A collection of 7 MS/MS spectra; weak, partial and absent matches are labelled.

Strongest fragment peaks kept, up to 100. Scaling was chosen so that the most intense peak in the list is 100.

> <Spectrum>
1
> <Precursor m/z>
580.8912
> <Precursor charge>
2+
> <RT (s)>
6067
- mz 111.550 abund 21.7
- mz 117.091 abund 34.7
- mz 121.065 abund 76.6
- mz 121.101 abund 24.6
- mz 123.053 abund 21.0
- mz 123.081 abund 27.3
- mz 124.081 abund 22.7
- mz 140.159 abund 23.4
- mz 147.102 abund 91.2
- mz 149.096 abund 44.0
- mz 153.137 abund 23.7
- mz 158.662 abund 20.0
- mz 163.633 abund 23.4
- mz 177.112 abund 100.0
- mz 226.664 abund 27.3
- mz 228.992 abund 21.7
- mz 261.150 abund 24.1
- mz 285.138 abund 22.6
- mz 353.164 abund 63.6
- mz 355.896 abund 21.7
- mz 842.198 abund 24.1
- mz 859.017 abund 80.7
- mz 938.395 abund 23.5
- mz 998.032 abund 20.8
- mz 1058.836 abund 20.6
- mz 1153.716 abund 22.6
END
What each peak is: no assignments
Interpretation: no peptide assigned

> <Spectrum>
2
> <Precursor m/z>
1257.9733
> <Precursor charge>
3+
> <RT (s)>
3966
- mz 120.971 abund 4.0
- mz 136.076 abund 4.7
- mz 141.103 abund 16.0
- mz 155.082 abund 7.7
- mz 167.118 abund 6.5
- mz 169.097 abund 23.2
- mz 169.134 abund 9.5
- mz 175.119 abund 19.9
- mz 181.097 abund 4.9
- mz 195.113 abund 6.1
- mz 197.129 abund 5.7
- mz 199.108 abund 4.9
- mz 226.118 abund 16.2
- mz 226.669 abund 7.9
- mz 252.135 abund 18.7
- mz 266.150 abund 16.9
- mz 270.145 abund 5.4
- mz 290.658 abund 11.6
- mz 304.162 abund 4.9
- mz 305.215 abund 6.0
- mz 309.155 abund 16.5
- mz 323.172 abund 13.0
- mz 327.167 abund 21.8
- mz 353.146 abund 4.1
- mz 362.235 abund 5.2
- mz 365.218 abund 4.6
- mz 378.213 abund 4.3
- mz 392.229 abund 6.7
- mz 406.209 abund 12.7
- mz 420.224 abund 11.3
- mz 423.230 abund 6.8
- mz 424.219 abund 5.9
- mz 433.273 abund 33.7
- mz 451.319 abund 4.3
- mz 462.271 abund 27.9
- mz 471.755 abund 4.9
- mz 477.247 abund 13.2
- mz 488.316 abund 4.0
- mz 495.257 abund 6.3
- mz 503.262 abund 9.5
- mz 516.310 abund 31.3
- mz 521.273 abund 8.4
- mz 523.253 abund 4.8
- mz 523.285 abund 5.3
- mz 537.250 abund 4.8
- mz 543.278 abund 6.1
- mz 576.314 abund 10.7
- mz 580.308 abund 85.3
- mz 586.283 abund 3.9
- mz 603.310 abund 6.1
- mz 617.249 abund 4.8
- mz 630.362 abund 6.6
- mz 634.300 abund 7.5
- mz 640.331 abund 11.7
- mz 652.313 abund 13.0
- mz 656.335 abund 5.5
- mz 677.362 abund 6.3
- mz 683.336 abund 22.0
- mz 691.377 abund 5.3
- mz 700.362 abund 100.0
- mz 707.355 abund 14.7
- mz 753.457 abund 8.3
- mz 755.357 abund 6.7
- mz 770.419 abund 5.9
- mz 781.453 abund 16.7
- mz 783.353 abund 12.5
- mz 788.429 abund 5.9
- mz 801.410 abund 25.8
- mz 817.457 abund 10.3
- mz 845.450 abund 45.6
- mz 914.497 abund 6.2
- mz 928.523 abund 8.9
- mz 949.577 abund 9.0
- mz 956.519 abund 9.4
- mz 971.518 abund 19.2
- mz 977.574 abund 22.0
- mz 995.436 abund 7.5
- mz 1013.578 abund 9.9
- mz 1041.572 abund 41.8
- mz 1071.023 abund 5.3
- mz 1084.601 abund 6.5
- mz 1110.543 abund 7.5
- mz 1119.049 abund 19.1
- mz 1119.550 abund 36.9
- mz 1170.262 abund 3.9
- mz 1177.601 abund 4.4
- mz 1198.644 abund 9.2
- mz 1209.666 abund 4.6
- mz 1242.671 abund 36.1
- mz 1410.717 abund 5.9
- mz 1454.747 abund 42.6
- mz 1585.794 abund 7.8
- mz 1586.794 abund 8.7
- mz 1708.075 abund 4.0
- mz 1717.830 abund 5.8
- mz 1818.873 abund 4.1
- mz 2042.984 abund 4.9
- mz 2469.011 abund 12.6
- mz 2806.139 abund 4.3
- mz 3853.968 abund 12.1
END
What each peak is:
ion	m/z
y1	175.119
y2	304.162
y5	603.310
y6	700.362
y7	801.410
y8	914.497
y9	971.518
y10	1084.601
y12	1242.671
y14	1454.747
y15	1585.794
y20	2042.984
y22^2	1119.049
b1	362.235
b2	433.273
b3	580.308
b4	677.362
b6	845.450
b8	1041.572
b10	1209.666
y5-NH3	586.283
y6-NH3	683.336
y22-NH3^2	1110.543
b3-CH4SO	516.310
b6-CH4SO	781.453
b8-CH4SO	977.574
a6	817.457
a8	1013.578
PA-CO internal	141.103
PG internal	155.082
PP-CO internal	167.118
PA internal	169.097
PV-CO internal	169.134
TP-H2O internal	181.097
PP internal	195.113
PV internal	197.129
TP internal	199.108
PAG internal	226.118
PPG internal	252.135
PPA internal	266.150
TPA internal	270.145
APPG internal	323.172
PAGT internal	327.167
PAPV internal	365.218
PAPPG internal	420.224
PAGTP internal	424.219
PPAPV internal	462.271
PAGTPA internal	495.257
PPGPAT internal	521.273
PVPAGT internal	523.285
cleaved tag	305.215
y22^2 M+1	1119.550
y15 M+1	1586.794
Interpretation: (tmtpro)-GAM(ox)PPAPVPAGTPAPPGPATMMPDGTLGLTPPTTER
Estimated probability: 0.99
Intensity explained: 73%
Bonds covered: 20 of 35
Order not shown by the fragments: P5-A6, P7-V8, P9-A10, G11-A14, G17-M21, P23-D24, G25-T26, P32-T34

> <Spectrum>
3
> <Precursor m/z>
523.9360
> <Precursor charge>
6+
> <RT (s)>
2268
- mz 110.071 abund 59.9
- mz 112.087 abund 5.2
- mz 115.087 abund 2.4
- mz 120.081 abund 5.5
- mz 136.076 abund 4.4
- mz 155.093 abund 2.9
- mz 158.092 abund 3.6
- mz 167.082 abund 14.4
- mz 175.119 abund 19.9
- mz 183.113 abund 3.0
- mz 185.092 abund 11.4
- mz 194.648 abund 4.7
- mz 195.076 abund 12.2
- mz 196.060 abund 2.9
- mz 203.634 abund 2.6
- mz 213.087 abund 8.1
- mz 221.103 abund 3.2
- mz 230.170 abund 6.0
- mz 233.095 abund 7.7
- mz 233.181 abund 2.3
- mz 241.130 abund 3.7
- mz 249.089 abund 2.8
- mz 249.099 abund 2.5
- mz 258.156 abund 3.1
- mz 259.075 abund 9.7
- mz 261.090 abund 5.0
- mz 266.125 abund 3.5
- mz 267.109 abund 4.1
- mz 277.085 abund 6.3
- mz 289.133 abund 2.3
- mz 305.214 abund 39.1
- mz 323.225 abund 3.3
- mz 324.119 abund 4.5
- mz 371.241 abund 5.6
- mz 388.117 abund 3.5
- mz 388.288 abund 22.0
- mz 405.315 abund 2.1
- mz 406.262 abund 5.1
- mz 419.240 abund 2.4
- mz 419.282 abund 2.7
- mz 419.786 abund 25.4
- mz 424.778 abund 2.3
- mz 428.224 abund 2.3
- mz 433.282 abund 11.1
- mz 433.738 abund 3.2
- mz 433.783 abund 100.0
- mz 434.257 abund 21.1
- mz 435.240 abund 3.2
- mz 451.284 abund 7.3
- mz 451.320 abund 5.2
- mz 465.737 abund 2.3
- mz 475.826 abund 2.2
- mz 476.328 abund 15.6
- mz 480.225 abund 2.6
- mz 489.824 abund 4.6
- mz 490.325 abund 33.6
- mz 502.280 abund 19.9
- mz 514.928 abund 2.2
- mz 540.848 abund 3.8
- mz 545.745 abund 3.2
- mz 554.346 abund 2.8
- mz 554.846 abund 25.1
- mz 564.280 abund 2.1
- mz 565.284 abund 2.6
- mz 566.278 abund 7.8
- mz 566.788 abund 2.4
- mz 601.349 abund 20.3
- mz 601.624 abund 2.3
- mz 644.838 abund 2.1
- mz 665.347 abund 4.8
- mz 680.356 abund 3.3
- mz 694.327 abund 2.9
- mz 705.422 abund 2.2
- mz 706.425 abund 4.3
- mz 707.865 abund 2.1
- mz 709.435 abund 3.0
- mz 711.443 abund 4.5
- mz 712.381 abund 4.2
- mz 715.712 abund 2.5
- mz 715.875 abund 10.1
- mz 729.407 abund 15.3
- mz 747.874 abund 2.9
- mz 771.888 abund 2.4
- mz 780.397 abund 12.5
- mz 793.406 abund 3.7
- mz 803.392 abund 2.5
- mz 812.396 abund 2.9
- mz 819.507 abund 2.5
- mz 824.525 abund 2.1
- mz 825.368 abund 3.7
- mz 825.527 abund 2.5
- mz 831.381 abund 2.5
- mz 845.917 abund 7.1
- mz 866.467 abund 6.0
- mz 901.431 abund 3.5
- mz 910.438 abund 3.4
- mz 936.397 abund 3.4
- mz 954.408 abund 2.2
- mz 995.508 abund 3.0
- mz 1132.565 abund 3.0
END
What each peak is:
ion	m/z
y1	175.119
y3	419.240
y4	566.278
y5	665.347
y6	793.406
y7^2	465.737
y12^2	747.874
y13^2	812.396
b1	434.257
b2^2	433.783
b3^2	490.325
b4^2	554.846
y1-NH3	158.092
y2-NH3	289.133
y4-CH4SO	502.280
y5-CH4SO	601.349
y6-CH4SO	729.407
y7-CH4SO	866.467
y7-CH4SO^2	433.738
y8-CH4SO	995.508
y9-CH4SO	1132.565
y12-CH4SO^2	715.875
y13-CH4SO^2	780.397
y13-H2O^2	803.392
b2-H2O^2	424.778
a1	406.262
EAAR internal	428.224
H immonium	110.071
R-NH3 immonium	112.087
cleaved tag	305.214
Interpretation: (tmtpro)-EK(tmtpro)LEMEM(ox)EAARHEHQVM(ox)LMR
Estimated probability: 0.50
Other possibilities: (tmtpro)-EK(tmtpro)LEM(ox)EMEAARHEHQVM(ox)LMR, 0.35; (tmtpro)-EK(tmtpro)LEMEM(ox)EAARHEHQVMLM(ox)R, 0.05
Localization is not certain.

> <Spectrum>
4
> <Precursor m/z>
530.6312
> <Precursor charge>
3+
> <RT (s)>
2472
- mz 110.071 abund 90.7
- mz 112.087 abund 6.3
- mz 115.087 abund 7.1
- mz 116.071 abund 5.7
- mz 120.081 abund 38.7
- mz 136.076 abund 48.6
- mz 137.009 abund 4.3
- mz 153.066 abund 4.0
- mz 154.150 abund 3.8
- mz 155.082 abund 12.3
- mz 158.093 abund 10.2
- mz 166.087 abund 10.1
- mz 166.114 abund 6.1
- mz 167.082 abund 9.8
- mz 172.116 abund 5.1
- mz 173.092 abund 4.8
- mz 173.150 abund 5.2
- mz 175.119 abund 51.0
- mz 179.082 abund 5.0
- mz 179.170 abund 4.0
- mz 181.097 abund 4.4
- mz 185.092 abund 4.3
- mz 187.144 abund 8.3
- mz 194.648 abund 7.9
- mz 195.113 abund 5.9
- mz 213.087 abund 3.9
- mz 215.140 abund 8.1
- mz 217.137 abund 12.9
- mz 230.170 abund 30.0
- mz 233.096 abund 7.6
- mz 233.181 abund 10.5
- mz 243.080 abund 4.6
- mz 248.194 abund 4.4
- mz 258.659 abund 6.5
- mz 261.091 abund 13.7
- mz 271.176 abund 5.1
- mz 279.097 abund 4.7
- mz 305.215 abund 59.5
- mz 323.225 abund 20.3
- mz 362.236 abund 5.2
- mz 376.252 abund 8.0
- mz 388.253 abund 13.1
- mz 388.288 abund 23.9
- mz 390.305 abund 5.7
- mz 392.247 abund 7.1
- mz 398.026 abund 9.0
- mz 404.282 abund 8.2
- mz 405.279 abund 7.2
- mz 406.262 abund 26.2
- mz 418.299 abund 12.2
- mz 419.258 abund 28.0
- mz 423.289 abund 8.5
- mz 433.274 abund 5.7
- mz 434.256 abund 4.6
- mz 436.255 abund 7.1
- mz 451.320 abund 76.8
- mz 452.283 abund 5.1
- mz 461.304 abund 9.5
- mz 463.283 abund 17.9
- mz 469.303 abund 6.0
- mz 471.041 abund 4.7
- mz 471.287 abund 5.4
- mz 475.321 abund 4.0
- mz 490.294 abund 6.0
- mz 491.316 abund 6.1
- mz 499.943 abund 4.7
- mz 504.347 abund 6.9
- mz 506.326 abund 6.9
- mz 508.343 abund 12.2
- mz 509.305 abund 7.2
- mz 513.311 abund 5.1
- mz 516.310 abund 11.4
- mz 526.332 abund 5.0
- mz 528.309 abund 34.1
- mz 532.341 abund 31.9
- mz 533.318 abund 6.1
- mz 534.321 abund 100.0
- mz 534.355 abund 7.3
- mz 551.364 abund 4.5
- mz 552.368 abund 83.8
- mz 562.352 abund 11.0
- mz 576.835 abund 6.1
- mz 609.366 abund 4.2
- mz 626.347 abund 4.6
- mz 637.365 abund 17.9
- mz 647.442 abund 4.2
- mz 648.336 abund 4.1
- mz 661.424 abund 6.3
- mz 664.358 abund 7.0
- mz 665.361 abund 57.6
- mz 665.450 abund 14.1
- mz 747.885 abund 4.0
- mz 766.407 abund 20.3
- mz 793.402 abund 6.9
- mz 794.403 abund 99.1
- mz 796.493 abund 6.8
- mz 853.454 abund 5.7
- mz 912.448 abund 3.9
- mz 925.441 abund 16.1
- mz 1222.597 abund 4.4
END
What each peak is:
ion	m/z
y1	451.320
y2	552.368
y3	665.450
y4	796.493
b1	406.262
b2	534.321
b3	665.361
b4	794.403
b5	925.441
y2-H2O	534.355
y3-H2O	647.442
b2-H2O	516.310
b3-NH3	648.336
a2	506.326
a3	637.365
a4	766.407
cleaved tag	305.215
Interpretation: (tmtpro)-TQMEMLTK(tmtpro)
Estimated probability: 0.99
Intensity explained: 41%
Bonds covered: 7 of 7
Order not shown by the fragments: none

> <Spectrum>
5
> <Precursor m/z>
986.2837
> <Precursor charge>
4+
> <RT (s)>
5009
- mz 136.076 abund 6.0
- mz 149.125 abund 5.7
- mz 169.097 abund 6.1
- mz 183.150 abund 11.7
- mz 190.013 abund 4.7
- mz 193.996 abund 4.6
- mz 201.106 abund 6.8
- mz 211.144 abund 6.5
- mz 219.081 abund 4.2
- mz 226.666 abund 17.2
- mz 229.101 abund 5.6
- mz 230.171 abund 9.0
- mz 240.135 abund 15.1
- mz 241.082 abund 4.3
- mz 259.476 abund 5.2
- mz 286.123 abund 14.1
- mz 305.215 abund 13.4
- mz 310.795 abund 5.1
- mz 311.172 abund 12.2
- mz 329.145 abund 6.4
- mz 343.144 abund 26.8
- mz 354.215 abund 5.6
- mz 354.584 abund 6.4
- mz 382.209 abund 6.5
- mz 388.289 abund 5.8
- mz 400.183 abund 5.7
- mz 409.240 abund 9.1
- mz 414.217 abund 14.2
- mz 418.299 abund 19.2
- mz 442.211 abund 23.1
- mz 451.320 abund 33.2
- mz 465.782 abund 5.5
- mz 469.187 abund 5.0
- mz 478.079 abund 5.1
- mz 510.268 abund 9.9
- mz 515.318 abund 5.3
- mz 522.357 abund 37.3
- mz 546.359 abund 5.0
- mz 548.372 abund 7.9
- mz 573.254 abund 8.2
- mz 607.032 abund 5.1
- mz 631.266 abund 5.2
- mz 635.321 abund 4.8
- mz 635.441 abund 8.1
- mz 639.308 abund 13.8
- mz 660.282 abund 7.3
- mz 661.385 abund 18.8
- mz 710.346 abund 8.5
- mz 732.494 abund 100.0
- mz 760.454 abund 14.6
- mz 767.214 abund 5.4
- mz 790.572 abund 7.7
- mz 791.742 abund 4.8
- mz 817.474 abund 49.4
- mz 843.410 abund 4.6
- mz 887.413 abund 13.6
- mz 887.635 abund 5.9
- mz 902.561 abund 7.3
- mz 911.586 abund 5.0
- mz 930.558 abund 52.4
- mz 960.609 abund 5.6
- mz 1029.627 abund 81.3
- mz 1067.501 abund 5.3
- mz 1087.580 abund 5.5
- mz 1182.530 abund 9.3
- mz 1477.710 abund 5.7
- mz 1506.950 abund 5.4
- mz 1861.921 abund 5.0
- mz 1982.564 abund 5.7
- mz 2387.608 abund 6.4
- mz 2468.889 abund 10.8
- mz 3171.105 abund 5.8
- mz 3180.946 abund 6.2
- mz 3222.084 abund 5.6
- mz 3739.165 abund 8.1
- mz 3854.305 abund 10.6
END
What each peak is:
ion	m/z
y1	451.320
y2	522.357
y3	635.441
y4	732.494
y6	960.609
b1	418.299
b2	546.359
b3	661.385
b4	760.454
b5	817.474
b6	930.558
b7	1029.627
a6	902.561
PA internal	169.097
IP-CO internal	183.150
PM-CO internal	201.106
IP internal	211.144
MS internal	219.081
PM internal	229.101
PAA internal	240.135
PMG internal	286.123
PAAA internal	311.172
AQE internal	329.145
PMGG internal	343.144
PAAAA internal	382.209
QDVG internal	400.183
PMGGV internal	442.211
PAAAAQ internal	510.268
PMGGVM internal	573.254
cleaved tag	305.215
Interpretation: (tmtpro)-IQDVGLVPMGGVMSGAVPAAAAQEAVEEDIPIAK(tmtpro)
Estimated probability: 0.90
Intensity explained: 66%
Bonds covered: 12 of 33
Order not shown by the fragments: P8-E28, D29-I30

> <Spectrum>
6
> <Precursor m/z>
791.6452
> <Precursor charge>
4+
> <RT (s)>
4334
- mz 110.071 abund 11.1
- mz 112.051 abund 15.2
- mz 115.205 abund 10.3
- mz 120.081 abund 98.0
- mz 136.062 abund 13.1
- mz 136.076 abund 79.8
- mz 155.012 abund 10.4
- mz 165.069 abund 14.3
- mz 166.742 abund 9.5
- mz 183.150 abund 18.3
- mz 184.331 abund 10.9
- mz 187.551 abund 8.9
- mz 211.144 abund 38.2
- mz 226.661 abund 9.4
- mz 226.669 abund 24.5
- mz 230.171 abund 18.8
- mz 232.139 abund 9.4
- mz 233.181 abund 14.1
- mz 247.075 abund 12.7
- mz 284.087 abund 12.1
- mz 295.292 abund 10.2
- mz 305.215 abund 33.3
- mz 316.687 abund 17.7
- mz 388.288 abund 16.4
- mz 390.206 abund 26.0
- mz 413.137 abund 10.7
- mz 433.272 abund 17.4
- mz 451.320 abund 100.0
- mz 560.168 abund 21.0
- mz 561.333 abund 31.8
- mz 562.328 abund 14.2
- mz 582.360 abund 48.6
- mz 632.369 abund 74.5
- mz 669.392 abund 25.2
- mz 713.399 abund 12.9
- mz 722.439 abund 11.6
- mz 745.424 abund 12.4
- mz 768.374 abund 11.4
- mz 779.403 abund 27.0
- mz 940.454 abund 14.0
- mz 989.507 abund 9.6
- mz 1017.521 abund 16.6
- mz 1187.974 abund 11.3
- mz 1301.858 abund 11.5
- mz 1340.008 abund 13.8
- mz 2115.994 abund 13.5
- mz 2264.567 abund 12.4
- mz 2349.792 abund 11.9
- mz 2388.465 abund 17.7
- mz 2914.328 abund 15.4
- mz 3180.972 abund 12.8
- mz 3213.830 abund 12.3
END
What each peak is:
ion	m/z
y1	451.320
y2	582.360
y3	745.424
b2	433.272
b3	561.333
b4	632.369
b5	779.403
PL-CO internal	183.150
PL internal	211.144
DM internal	247.075
F immonium	120.081
Y immonium	136.076
cleaved tag	305.215
Interpretation: (tmtpro)-GAQAM(ox)QFGQPLVFDMAYENYMK(tmtpro)
Estimated probability: 0.90
Intensity explained: 52%
Bonds covered: 7 of 21
Order not shown by the fragments: G1-A2, Q6-N19

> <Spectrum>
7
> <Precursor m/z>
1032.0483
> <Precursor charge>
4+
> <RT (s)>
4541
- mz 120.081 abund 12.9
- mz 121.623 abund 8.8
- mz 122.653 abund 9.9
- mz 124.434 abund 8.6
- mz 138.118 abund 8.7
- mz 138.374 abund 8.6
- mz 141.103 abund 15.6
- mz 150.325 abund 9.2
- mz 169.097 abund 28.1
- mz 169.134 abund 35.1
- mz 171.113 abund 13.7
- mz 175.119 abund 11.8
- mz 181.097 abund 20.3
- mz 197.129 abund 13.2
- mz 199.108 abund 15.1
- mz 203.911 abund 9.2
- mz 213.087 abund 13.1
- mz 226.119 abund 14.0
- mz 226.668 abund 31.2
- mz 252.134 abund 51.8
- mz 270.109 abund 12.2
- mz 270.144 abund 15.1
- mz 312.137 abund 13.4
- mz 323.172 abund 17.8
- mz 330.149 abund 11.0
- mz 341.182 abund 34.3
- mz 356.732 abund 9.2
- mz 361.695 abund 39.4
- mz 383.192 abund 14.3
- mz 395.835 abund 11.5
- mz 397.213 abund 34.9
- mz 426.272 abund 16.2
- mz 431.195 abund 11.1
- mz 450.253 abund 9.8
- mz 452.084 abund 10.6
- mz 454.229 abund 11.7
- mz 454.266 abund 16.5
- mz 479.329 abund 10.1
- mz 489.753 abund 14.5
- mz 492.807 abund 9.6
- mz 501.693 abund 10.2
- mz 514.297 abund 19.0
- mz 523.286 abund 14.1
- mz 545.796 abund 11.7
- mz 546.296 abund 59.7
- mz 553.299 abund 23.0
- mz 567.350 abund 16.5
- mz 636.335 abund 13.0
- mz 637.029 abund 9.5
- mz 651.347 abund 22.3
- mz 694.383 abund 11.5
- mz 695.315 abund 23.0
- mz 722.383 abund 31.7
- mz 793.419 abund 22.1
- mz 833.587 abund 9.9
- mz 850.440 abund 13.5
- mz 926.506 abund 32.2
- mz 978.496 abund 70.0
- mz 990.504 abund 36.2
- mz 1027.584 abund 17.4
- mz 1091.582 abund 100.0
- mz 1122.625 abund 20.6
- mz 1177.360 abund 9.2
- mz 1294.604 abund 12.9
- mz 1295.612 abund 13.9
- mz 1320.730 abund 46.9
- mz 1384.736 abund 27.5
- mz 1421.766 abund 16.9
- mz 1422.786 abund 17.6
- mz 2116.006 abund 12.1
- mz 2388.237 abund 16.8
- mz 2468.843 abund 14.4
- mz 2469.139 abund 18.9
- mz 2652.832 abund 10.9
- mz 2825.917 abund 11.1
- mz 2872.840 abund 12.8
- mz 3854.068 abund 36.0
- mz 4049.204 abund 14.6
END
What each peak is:
ion	m/z
y1	175.119
y6	695.315
y9	990.504
y13	1384.736
b2	523.286
b3	651.347
b4	722.383
b5	793.419
b6	850.440
b7	978.496
b8	1091.582
y9-CH4SO	926.506
y11-CH4SO	1122.625
y13-CH4SO	1320.730
y14-CH4SO	1421.766
b8-CH4SO	1027.584
a4	694.383
PAT-H2O internal	252.134
PDG internal	270.109
PAT internal	270.144
PTM-H2O internal	312.137
PTM internal	330.149
PATA internal	341.182
PDGL internal	383.192
PTMT internal	431.195
PDGLA internal	454.229
PATAL internal	454.266
PDGLAV internal	553.299
PATALL internal	567.350
Interpretation: (tmtpro)-AM(ox)QAAGQIPATALLPTMTPDGLAVTPTPVPVVGSQM(ox)TR
Estimated probability: 0.90
Intensity explained: 49%
Bonds covered: 11 of 37
Order not shown by the fragments: A1-M2, P9-T25, P26-V29, P30-V32, G33-T37

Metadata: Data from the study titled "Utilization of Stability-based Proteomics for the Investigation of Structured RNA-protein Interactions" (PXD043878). The sample was taken from Homo sapiens. Experimental condition: strain: LNCaP; material: nuclear lysate. The digest was prepared with trypsin. Acquired on Orbitrap Exploris 480 with HCD.